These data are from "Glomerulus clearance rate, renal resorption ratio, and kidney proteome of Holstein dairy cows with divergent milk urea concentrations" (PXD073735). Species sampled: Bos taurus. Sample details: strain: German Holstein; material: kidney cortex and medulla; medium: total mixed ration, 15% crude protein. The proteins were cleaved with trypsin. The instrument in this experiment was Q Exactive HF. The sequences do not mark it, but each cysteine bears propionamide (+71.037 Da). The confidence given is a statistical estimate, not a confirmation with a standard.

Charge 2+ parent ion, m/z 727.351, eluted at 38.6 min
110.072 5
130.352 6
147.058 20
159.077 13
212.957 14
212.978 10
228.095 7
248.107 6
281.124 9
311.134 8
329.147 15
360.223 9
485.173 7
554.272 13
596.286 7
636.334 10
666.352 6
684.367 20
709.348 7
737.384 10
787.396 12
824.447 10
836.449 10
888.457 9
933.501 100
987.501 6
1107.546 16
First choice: ASSTCPVTFENVK, 99%
Modified residues: only the fixed ones | Share of listed intensity explained: 57% | Bonds covered: 7 of 12 | Source protein: Short/branched chain specific acyl-CoA dehydrogenase, mitochondrial (ACADSB, Q5EAD4) | Species: Bos taurus | Precursor neutral mass: 1452.687 Da | Order taken from the database: A1-S2, S3-T4, F9-E10, N11-K13
Annotation: b2 (159.077); b3-18 (228.095); b4-18 (329.147); y3 (360.223); y9(2+) (554.272); y10-17(2+) (596.286); y5 (636.334); y6 (737.384); y7 (836.449); y8 (933.501); y9 (1107.546)